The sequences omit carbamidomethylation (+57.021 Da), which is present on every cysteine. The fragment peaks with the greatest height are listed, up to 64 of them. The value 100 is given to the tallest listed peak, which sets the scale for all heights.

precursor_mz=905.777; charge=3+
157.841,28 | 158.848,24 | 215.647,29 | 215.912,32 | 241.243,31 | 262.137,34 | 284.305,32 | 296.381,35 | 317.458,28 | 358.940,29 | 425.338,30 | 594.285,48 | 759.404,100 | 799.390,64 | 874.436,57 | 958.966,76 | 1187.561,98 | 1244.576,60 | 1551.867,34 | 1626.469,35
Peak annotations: y11^2 594.285 | y7 759.404 | b8 799.390 | y8 874.436 | y18^2 958.966 | y11 1187.561 | y12 1244.576
Sequences that fit:
1. AKGIDNEAPPLTYTGPSEDGTAQVQR (confidence 60%)
Neutral mass: 2714.309 Da

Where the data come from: The origin of the sample is Mycolicibacterium smegmatis. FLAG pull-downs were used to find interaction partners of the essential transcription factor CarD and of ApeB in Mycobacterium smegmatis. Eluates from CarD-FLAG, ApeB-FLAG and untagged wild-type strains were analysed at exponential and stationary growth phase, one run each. Conditions of this sample: material: cells; genotype: CarD-FLAG; treatment: anhydrotetracycline induction; dose: 1 ng/mL anhydrotetracycline; time: stationary phase (24 h); medium: Middlebrook 7H9 with 0.2% glycerol and 0.05% Tween 80; extract: anti-FLAG immunoprecipitation eluate. Proteins were proteolysed with trypsin. Spectra from Orbitrap Fusion Lumos, fragmentation method HCD.